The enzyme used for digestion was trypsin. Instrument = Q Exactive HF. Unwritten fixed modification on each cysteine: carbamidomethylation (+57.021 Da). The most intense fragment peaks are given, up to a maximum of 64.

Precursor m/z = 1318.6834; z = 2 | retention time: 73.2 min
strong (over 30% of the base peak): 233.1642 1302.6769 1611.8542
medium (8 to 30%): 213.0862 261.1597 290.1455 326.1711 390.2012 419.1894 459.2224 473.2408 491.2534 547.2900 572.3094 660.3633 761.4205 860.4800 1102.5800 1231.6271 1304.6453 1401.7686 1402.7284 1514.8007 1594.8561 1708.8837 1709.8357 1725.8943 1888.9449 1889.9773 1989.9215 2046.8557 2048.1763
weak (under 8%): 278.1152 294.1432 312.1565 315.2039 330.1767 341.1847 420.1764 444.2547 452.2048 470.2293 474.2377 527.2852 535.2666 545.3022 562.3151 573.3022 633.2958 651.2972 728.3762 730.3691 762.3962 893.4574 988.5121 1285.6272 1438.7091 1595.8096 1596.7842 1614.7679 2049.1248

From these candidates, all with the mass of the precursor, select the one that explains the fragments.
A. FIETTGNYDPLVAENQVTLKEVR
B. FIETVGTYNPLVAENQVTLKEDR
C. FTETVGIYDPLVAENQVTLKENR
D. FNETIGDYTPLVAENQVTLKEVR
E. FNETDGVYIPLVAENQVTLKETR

Candidate B. Ion matches (b and y): 4 for A, 16 for B, 3 for C, 1 for D and 1 for E.

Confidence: near certain
Assigned peaks: 233.1642 is a2; 261.1597 is b2; 278.1152 is internal YN; 290.1455 is y2; 390.2012 is b3; 419.1894 is y3; 473.2408 is b4-H2O; 491.2534 is b4; 547.2900 is y4; 572.3094 is b5-H2O; 660.3633 is y5; 730.3691 is b7-H2O; 761.4205 is y6; 860.4800 is y7; 893.4574 is b8-H2O; 1102.5800 is y9; 1231.6271 is y10; 1285.6272 is y11-NH3; 1302.6769 is y11; 1514.8007 is y13; 1594.8561 is y14-NH3; 1611.8542 is y14; 1708.8837 is y15-NH3; 1725.8943 is y15; 1888.9449 is y16